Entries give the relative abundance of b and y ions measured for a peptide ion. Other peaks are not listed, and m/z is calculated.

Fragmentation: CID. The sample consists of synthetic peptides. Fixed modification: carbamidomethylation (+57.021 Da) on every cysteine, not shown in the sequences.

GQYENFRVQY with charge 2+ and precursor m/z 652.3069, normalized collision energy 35
186.087(1) <b2>
310.140(13) <y2>
349.151(3) <b3>
409.208(9) <y3>
413.714(4) <y6^2+>
478.193(17) <b4>
478.235(17) <y7^2+>
497.741(41) <b8^2+>
559.767(100) <y8^2+>
561.770(100) <b9^2+>
565.309(37) <y4>
592.236(5) <b5>
623.796(8) <y9^2+>
712.378(55) <y5>
739.305(10) <b6>
826.421(16) <y6>
895.406(27) <b7>
955.463(15) <y7>
994.474(37) <b8>
1118.526(22) <y8>
1122.533(12) <b9>

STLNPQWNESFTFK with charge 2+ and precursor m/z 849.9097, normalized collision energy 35
294.181(1) <y2>
302.171(1) <b3>
395.229(5) <y3>
416.214(12) <b4>
513.267(1) <b5>
542.297(5) <y4>
593.780(1) <y9^2+>
629.329(9) <y5>
641.325(4) <b6>
642.306(30) <y10^2+>
699.328(24) <y11^2+>
755.870(7) <y12^2+>
758.372(5) <y6>
806.394(1) <y13^2+>
827.405(8) <b7>
872.415(19) <y7>
941.448(2) <b8>
1058.494(15) <y8>
1070.490(3) <b9>
1157.522(2) <b10>
1186.553(3) <y9>
1283.605(100) <y10>
1304.591(4) <b11>
1397.648(8) <y11>
1405.638(2) <b12>
1510.733(1) <y12>
1552.707(3) <b13>

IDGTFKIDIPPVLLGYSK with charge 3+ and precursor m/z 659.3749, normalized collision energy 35
199.108(1) <y3^2+>
229.118(2) <b2>
234.145(1) <y2>
284.160(1) <y5^2+>
286.140(1) <b3>
340.703(1) <y6^2+>
387.187(1) <b4>
388.221(1) <b7^2+>
390.237(1) <y7^2+>
397.208(1) <y3>
438.763(1) <y8^2+>
445.735(1) <b8^2+>
454.230(6) <y4>
487.289(100) <y9^2+>
502.277(3) <b9^2+>
534.256(1) <b5>
543.832(4) <y10^2+>
550.803(13) <b10^2+>
567.314(4) <y5>
599.329(2) <b11^2+>
601.345(1) <y11^2+>
648.864(3) <b12^2+>
662.351(1) <b6>
680.398(4) <y6>
705.406(5) <b13^2+>
721.935(1) <y13^2+>
761.948(5) <b14^2+>
775.435(2) <b7>
779.466(3) <y7>
790.458(1) <b15^2+>
795.469(2) <y14^2+>
874.503(14) <y16^2+>
876.519(26) <y8>
890.462(6) <b8>
915.506(1) <b17^2+>
932.017(5) <y17^2+>
973.572(13) <y9>
1003.546(43) <b9>
1086.656(1) <y10>
1100.599(1) <b10>
1197.651(1) <b11>
1201.683(1) <y11>
1296.720(1) <b12>
1409.804(1) <b13>

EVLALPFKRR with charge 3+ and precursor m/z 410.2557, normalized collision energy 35
166.114(1) <y2^2+>
175.119(2) <y1>
229.118(4) <b2>
230.161(1) <y3^2+>
303.695(2) <y4^2+>
342.202(1) <b3>
352.222(51) <y5^2+>
408.764(41) <y6^2+>
413.239(1) <b4>
444.282(100) <y7^2+>
449.773(1) <b8^2+>
459.315(1) <y3>
500.824(48) <y8^2+>
526.324(1) <b5>
527.824(1) <b9^2+>
550.359(1) <y9^2+>
606.383(1) <y4>
703.436(1) <y5>

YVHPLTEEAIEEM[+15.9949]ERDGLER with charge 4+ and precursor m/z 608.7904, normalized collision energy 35
209.126(1) <y3^2+>
249.129(1) <b4^2+>
249.137(1) <y6^3+>
263.139(1) <b2>
292.151(1) <y7^3+>
295.151(1) <y5^2+>
304.162(1) <y2>
305.671(1) <b5^2+>
341.163(1) <y8^3+>
356.195(1) <b6^2+>
373.201(3) <y6^2+>
400.198(4) <b3>
417.246(1) <y3>
420.716(5) <b7^2+>
427.191(4) <y10^3+>
437.723(3) <y7^2+>
464.886(23) <y11^3+>
474.267(3) <y4>
485.237(20) <b8^2+>
488.565(13) <y12^3+>
497.251(1) <b4>
511.240(11) <y8^2+>
520.756(45) <b9^2+>
531.579(3) <y13^3+>
575.761(36) <y9^2+>
577.298(24) <b10^2+>
589.294(3) <y5>
615.289(1) <b15^3+>
640.283(100) <y10^2+>
641.819(37) <b11^2+>
653.632(1) <b16^3+>
672.639(5) <b17^3+>
678.321(5) <y17^3+>
696.825(67) <y11^2+>
710.333(1) <b18^3+>
711.382(4) <b6>
724.008(6) <y18^3+>
732.343(35) <y12^2+>
745.395(1) <y6>
753.348(2) <b19^3+>
779.858(2) <b13^2+>
796.865(12) <y13^2+>
840.425(6) <b7>
844.380(2) <b14^2+>
874.438(1) <y7>
911.910(1) <y15^2+>
968.452(1) <y16^2+>
969.468(8) <b8>
979.944(1) <b16^2+>
1008.454(1) <b17^2+>
1016.978(1) <y17^2+>
1021.473(1) <y8>
1040.505(17) <b9>
1085.508(1) <y18^2+>
1129.518(1) <b19^2+>
1153.589(2) <b10>
1282.631(1) <b11>

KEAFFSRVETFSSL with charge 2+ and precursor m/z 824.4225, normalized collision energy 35
258.145(4) <b2>
306.166(5) <y3>
329.182(4) <b3>
453.234(5) <y4>
476.250(6) <b4>
483.264(1) <b8^2+>
513.267(1) <y9^2+>
547.785(6) <b9^2+>
554.282(9) <y5>
598.309(17) <b10^2+>
623.319(10) <b5>
660.335(2) <y11^2+>
671.843(98) <b11^2+>
683.325(8) <y6>
695.854(3) <y12^2+>
710.351(6) <b6>
715.359(99) <b12^2+>
758.875(100) <b13^2+>
760.375(13) <y13^2+>
782.393(4) <y7>
866.452(16) <b7>
938.494(17) <y8>
965.520(27) <b8>
1025.526(36) <y9>
1094.563(64) <b9>
1172.595(42) <y10>
1195.611(17) <b10>
1319.663(19) <y11>
1342.679(18) <b11>
1390.700(41) <y12>
1429.711(4) <b12>
1516.743(1) <b13>
1519.743(30) <y13>

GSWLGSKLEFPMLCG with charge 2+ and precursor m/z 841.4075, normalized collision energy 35
236.070(1) <y2>
331.140(2) <b3>
349.154(8) <y3>
415.232(1) <b8^2+>
444.224(3) <b4>
479.753(1) <b9^2+>
480.194(2) <y4>
501.246(2) <b5>
553.287(1) <b10^2+>
577.247(96) <y5>
588.278(2) <b6>
591.288(1) <y10^2+>
601.814(2) <b11^2+>
667.334(5) <b12^2+>
676.341(4) <y12^2+>
716.373(6) <b7>
723.876(10) <b13^2+>
724.316(66) <y6>
769.381(4) <y13^2+>
803.891(42) <b14^2+>
829.457(7) <b8>
853.358(2) <y7>
958.499(55) <b9>
966.442(6) <y8>
1094.537(3) <y9>
1105.568(100) <b10>
1181.569(4) <y10>
1202.620(2) <b11>
1238.591(11) <y11>
1333.661(9) <b12>
1351.675(2) <y12>
1446.745(24) <b13>
1537.754(1) <y13>